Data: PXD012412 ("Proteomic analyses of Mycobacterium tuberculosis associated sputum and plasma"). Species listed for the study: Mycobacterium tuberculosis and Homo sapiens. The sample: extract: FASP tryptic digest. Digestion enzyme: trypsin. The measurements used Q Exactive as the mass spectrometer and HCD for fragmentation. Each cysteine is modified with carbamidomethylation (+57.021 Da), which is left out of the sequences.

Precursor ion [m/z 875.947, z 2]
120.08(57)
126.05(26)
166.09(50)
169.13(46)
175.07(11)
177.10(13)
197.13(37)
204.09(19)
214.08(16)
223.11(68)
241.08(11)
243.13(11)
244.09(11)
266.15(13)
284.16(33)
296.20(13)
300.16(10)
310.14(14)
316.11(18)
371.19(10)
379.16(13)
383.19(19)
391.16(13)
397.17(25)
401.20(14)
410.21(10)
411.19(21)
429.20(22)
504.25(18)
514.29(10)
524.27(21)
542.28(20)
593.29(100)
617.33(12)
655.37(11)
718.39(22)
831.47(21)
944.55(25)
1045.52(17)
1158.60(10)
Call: EEGLILFDQIPVSSGF
How sure: very strong
PTMs: none | Elemental formula: C81H123N17O26 | Backbone bonds with an ion: 10 of 15 | Residues whose order the peaks leave open: E1-G3, F7-Q9, P11-V12
What each peak is:
- Imm-F, 120.08
- y1, 166.09
- int. PV-CO, 169.13
- int. SS, 175.07
- int. PV, 197.13
- y2, 223.11
- b2-H2O, 241.08
- int. DQ, 244.09
- int. PVS-H2O, 266.15
- int. PVS, 284.16
- int. EGL, 300.16
- y3, 310.14
- b3, 316.11
- int. PVSS, 371.19
- y4-H2O, 379.16
- int. FDQ, 391.16
- y4, 397.17
- a4, 401.20
- b4-H2O, 411.19
- b4, 429.20
- int. LFDQ, 504.25
- a5, 514.29
- b5-H2O, 524.27
- b5, 542.28
- y6, 593.29
- b6, 655.37
- b9, 1045.52
- b10, 1158.60